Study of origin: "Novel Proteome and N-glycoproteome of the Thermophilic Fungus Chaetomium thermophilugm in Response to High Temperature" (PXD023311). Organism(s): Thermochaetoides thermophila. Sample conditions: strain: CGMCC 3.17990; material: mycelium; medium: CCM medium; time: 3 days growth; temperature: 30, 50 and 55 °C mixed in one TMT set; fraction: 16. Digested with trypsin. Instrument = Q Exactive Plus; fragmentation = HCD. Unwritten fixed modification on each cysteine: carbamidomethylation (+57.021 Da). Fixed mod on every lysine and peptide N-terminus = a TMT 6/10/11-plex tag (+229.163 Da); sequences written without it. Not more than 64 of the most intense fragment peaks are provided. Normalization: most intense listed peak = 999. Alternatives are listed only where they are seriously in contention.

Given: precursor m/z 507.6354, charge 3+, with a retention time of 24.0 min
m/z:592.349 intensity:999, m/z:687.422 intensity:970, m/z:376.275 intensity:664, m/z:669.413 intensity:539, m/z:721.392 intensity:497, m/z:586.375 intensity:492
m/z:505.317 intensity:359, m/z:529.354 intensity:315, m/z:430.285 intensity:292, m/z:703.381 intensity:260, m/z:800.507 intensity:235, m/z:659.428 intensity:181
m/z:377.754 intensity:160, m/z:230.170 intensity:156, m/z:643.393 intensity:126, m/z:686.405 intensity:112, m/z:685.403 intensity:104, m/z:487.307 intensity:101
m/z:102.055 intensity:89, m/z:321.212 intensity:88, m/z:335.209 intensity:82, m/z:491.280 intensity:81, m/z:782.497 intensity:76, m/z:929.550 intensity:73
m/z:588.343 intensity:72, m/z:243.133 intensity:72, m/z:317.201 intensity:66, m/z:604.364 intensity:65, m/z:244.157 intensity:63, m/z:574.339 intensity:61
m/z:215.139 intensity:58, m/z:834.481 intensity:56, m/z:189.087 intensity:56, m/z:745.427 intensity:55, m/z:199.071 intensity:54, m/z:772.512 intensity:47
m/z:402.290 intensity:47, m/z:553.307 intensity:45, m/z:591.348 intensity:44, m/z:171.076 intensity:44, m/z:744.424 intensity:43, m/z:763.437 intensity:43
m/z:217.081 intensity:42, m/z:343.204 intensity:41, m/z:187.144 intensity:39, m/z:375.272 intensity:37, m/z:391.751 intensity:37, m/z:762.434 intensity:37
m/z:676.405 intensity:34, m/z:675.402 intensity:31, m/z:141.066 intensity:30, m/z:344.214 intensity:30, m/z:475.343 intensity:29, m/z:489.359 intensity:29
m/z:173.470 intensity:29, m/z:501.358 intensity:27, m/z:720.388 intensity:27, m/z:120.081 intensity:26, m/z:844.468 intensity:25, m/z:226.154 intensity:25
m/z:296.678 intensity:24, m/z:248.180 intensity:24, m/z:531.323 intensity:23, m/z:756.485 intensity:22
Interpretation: SIVGTLESEK
Chance of being right: 99%
Modified residues: only the fixed ones | Elemental formula: C61[13C]8H119N13[15N]2O22 | Monoisotopic mass: 1519.8863 Da | Precursor mass error: -1.3 ppm | Explained intensity: 80% | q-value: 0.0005 | From protein: cysteine--tRNA ligase (CTHT_0064250, G0SEM2) | Organism: Chaetomium thermophilum | Order not shown by the fragments: none
Annotated peaks: 102.055 (imm E) | 187.144 (internal TL-CO) | 189.087 (internal ES-CO) | 199.071 (internal ES-H2O) | 215.139 (internal TL) | 217.081 (internal ES) | 230.170 (tag ion) | 243.133 (internal LE) | 244.157 (y2-H2O^2+) | 296.678 (y3^2+) | 317.201 (b1) | 376.275 (y1) | 402.290 (a2) | 430.285 (b2) | 487.307 (y2-H2O) | 501.358 (a3) | 505.317 (y2) | 529.354 (b3) | 574.339 (y3-H2O) | 586.375 (b4) | 592.349 (y3) | 659.428 (a5) | 669.413 (b5-H2O) | 687.422 (b5) | 703.381 (y4-H2O) | 721.392 (y4) | 772.512 (a6) | 782.497 (b6-H2O) | 800.507 (b6) | 834.481 (y5) | 929.550 (b7)